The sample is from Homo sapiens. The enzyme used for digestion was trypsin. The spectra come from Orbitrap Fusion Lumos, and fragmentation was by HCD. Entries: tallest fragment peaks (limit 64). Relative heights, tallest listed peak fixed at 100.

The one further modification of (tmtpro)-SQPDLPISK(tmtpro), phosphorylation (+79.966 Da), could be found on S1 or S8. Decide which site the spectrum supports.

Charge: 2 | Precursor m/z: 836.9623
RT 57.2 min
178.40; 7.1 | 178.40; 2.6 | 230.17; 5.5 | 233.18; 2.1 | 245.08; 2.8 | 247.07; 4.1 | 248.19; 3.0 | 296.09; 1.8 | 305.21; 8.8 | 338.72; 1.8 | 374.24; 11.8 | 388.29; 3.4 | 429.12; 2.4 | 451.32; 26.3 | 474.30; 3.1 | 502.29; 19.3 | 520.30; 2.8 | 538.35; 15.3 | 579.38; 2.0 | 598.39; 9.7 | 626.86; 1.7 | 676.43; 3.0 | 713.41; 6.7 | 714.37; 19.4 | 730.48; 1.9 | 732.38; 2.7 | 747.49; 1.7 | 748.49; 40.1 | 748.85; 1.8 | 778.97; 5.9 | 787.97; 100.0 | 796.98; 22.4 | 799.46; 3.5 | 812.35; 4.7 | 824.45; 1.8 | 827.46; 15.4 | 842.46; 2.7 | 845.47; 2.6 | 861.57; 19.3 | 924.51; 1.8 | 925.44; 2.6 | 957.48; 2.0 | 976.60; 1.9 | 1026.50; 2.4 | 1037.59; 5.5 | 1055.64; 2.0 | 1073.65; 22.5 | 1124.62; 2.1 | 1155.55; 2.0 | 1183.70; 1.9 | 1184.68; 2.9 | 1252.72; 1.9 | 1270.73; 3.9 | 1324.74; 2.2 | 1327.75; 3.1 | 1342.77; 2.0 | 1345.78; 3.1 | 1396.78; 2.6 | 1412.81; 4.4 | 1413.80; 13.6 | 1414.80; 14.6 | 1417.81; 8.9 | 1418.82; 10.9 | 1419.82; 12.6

The fragment evidence, y4 at 748.49, y5 at 861.57 and y7 at 1073.65, agrees with S1 but not with S8. The modified site is S1, giving (tmtpro)-S(ph)QPDLPISK(tmtpro).

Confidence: confident, 99%
Fragment ions: 305.21 = tag ion, 451.32 = y1, 502.29 = b2-H3PO4, 538.35 = y2, 714.37 = b4-H3PO4, 730.48 = y4-H2O, 748.49 = y4, 787.97 = parent-H3PO4²⁺, 812.35 = b4, 827.46 = b5-H3PO4, 861.57 = y5, 924.51 = b6-H3PO4, 925.44 = b5, 976.60 = y6, 1037.59 = b7-H3PO4, 1055.64 = y7-H2O, 1073.65 = y7, 1124.62 = b8-H3PO4, 1183.70 = y8-H2O, 1184.68 = y8-NH3